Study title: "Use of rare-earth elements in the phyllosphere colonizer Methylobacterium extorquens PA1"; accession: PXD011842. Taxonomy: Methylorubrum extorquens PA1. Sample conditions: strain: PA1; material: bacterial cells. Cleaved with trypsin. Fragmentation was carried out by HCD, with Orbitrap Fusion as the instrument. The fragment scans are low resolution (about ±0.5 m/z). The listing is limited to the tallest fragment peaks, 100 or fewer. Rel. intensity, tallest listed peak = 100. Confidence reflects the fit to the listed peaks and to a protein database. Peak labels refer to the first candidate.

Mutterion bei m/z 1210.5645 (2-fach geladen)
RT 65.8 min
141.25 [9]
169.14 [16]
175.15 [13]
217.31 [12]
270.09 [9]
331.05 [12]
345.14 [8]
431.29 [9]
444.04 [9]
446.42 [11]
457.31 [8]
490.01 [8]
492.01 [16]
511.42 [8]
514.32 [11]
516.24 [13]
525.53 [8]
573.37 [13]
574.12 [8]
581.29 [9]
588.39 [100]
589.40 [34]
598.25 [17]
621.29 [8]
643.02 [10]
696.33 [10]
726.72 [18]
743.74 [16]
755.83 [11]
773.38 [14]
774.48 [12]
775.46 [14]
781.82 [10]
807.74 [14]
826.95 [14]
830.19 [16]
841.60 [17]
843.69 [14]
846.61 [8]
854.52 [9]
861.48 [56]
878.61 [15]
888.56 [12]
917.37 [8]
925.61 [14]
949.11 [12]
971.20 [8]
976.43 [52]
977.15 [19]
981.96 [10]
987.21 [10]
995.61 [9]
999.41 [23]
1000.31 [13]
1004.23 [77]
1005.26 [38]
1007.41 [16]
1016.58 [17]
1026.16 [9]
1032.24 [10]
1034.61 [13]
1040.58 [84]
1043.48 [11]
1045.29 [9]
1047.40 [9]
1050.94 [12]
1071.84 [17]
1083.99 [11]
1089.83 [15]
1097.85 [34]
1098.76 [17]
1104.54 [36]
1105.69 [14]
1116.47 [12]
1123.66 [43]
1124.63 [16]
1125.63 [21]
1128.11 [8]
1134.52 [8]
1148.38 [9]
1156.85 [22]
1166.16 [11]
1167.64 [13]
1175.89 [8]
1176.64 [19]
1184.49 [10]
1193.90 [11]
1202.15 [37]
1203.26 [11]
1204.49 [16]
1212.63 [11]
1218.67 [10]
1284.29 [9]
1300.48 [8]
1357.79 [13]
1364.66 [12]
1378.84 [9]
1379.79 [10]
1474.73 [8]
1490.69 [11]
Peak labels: 175.15 y1, 588.39 y5, 589.40 y5 13C, 861.48 y7, 917.37 b16++, 976.43 y8, 1043.48 b10, 1097.85 y19++, 1104.54 y9, 1105.69 y9 13C, 1123.66 b20++, 1490.69 y12
Top candidate: ILDGAC[+57.0215]EGNLC[+57.0215]IKDSWPGQMR
Confidence: very high, 99%
Mods: carbamidomethylation on C6 and carbamidomethylation on C11
Molecular formula: C101H162N30O33S3
Calculated mass: 2419.1083 Da
Intensity explained: 25%
Bond coverage: 8 of 20
Species: Methylorubrum extorquens
Observed mass: 2419.114 Da